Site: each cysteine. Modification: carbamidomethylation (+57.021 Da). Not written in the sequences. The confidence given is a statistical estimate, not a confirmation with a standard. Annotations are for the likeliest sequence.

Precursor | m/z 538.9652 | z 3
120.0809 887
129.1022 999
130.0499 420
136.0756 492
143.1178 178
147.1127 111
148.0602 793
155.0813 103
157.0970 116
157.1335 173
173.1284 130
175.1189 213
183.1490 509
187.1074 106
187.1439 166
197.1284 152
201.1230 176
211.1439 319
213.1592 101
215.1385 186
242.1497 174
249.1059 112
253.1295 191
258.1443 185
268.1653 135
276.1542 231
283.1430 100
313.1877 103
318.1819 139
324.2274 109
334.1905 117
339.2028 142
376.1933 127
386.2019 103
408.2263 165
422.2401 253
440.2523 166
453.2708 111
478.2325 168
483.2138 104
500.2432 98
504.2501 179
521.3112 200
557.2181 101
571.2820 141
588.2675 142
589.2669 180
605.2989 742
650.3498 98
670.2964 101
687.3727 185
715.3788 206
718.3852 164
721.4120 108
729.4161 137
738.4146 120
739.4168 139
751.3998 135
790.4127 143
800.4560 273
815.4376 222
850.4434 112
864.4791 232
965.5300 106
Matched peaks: y1+ +R = 175.1189, y3+ +NS = 376.1933, y4+ +Q = 504.2501, y5+ +T = 605.2989, y6+ +I = 718.3852, y7+ +P = 815.4376, y7++ = 408.2263, y13++ = 751.3998, b2+ +IP = 211.1439, b3+ +L = 324.2274, b6+ +LEY = 729.4161, b7+ +A = 800.4560, y5-NH3+ = 588.2675, a2+ = 183.1490, internal PITQ = 440.2523, internal PLLE = 453.2708, internal PLLEYA = 687.3727, Imm-Y = 136.0756
Candidate: IPLLEYAPITQNSR (prob. 0.99)
Modified residues: none
Precursor mass error: -2.4 ppm
Bonds covered: 10 of 13
Precursor neutral mass: 1613.874 Da
Residues whose order the peaks leave open: L4-Y6, N12-S13

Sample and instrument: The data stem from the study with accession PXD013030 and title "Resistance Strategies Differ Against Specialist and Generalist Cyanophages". Sample conditions: organism: Synechococcus; treatment: cyanophage infection. Enzyme used for proteolysis: trypsin. Mass spectrometer: Q Exactive. Fragmentation method: HCD.